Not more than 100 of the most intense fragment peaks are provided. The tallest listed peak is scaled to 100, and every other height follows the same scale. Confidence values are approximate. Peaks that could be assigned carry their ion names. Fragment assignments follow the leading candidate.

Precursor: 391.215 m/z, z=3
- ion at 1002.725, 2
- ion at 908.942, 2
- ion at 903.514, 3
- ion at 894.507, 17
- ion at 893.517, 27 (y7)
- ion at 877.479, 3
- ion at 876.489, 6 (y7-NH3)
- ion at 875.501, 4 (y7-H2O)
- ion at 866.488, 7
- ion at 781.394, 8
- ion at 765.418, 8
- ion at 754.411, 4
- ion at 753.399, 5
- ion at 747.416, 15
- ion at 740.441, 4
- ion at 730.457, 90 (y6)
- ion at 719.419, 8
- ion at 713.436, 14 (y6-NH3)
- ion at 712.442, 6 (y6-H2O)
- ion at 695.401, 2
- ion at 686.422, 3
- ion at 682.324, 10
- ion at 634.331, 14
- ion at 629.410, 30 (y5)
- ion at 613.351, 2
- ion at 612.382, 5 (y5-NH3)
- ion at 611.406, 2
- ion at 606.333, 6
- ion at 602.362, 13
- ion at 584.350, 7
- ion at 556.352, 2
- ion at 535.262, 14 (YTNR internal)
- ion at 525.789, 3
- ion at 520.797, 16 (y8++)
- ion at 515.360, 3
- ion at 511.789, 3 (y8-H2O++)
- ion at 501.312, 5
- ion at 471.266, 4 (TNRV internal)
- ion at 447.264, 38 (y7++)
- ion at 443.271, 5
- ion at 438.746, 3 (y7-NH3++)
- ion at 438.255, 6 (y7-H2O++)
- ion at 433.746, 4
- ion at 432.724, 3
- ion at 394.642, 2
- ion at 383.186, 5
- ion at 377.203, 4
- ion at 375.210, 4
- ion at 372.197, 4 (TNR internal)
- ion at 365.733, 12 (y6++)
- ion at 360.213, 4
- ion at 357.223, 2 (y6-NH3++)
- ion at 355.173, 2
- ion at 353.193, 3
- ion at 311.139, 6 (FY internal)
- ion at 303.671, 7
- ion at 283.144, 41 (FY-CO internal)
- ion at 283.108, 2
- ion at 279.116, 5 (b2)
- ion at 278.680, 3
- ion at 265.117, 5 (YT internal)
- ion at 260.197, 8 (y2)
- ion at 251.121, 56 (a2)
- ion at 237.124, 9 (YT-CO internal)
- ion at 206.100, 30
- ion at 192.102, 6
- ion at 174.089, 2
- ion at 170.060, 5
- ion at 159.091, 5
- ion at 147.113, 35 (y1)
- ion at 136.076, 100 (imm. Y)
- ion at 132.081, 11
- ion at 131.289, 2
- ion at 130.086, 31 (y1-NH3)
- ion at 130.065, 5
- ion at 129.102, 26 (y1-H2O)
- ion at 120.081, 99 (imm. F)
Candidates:
  MFYTNRVLK (very high, 99%)
Explained intensity: 72%
Taxon: Homo sapiens
Measured neutral mass: 1170.623 Da
Peptide ends: one end was not made by the enzyme

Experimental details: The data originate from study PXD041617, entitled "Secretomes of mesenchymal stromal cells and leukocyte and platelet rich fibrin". Organism(s): Homo sapiens. Conditioned media (48 h supplement-free culture or L-PRF), 3 kDa ultrafiltration, BCA assay, 10 µg protein trypsin digested; 0.5 µg peptides on Ultimate 3000 nano-LC with Orbitrap Exploris 480, label-free quantitation. Sample conditions: material: L-PRF conditioned medium; extract: conditioned medium, 3 kDa ultrafiltration. Digestion enzyme: trypsin. Fragmentation mode: HCD.